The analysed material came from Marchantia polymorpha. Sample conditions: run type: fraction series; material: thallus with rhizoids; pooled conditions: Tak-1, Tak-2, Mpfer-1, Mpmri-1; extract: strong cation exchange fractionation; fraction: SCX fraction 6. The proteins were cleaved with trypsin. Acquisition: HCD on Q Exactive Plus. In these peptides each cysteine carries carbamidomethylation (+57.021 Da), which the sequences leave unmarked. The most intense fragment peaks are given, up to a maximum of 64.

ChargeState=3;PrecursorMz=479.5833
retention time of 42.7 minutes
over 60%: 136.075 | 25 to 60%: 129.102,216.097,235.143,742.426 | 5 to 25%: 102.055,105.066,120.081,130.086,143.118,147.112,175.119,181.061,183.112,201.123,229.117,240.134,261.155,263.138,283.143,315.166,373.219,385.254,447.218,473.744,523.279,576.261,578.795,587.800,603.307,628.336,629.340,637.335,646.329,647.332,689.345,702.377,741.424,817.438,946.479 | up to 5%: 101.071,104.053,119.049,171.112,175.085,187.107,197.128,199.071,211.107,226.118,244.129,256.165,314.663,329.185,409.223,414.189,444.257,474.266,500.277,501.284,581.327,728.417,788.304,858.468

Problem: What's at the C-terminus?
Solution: Lysine (K).

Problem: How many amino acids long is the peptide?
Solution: 12 residues in total.

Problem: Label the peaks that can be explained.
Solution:
- 147.11: y1 +K
- 261.16: y2 +N
- 447.22: y4 +GE
- 576.26: y5 +E
- 689.35: y6 +L
- 817.44: y7 +K
- 409.22: y7(2+)
- 946.48: y8 +E
- 473.74: y8(2+)
- 523.28: y9(2+) +V
- 587.80: y10(2+) +E
- 637.34: y11(2+) +V
- 263.14: b2 +YV
- 129.10: y1-H2O
- 130.09: y1-NH3
- 244.13: y2-NH3
- 578.80: y10-H2O(2+)
- 235.14: a2
- 201.12: internal VE-CO
- 211.11: internal VE-H2O
- 229.12: internal VE
- 102.06: imm(E)
- 136.08: imm(Y)

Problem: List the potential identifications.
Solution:
- YVEVEKLEGENK	0.90

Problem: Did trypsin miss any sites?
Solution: 1 missed, following K6.

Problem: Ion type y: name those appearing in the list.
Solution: y1, y2, y4, y5, y6, y7, y8, y9, y10 and y11.

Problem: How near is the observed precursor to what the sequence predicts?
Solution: Calculated m/z: 479.5804; error: +6.0 ppm.

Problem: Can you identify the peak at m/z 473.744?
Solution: You are looking at y8(2+) at m/z 473.744, which corresponds to the last 8 residues (EKLEGENK), charge 2+.